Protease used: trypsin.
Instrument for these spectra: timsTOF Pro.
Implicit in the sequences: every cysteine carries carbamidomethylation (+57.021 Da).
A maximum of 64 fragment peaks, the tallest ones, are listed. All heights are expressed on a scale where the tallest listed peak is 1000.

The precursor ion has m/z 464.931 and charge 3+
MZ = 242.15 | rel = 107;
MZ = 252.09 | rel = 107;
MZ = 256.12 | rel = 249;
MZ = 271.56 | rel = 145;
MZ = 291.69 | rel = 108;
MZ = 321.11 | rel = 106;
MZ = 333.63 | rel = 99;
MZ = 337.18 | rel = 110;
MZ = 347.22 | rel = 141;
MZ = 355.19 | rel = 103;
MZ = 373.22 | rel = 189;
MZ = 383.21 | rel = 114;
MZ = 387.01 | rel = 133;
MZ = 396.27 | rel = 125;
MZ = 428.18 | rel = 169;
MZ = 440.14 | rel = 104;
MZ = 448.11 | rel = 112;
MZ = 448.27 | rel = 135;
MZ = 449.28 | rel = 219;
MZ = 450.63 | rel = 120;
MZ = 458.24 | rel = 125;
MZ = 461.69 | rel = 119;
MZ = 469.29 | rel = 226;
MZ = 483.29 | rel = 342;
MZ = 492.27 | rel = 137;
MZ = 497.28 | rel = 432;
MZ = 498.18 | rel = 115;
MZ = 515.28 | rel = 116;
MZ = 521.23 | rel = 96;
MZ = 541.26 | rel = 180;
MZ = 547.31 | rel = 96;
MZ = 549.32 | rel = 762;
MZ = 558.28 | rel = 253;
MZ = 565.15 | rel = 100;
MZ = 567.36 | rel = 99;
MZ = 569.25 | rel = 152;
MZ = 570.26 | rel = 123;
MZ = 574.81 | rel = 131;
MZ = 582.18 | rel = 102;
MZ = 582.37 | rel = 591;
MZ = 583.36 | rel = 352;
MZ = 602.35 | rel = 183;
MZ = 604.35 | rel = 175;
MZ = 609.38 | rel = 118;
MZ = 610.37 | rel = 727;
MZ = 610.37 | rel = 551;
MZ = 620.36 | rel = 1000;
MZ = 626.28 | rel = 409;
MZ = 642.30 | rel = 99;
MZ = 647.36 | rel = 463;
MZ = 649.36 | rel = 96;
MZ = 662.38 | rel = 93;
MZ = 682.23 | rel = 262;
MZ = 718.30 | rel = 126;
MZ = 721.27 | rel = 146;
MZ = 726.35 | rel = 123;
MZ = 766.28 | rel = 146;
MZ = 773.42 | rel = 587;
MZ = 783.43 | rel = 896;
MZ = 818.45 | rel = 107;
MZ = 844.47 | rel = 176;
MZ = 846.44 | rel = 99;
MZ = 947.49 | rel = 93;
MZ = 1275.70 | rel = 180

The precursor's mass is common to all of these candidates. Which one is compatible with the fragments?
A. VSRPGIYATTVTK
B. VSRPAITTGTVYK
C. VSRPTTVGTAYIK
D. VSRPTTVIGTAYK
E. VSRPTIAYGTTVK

Answer: A (VSRPGIYATTVTK). A count of matched b and y ions gives 10 for A, 1 for B, 1 for C, 1 for D and 3 for E.

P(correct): 99%
What each peak is:
m/z 347.22: y3+
m/z 383.21: y7-H2O++
m/z 448.27: y4+
m/z 469.29: a5+
m/z 497.28: b5+
m/z 515.28: b10-NH3++
m/z 549.32: y5+
m/z 582.37: a6+
m/z 602.35: y6-H2O+
m/z 610.37: b6+
m/z 620.36: y6+
m/z 647.36: y12++
m/z 773.42: b7+
m/z 783.43: y7+
m/z 844.47: b8+
m/z 1275.70: y12-H2O+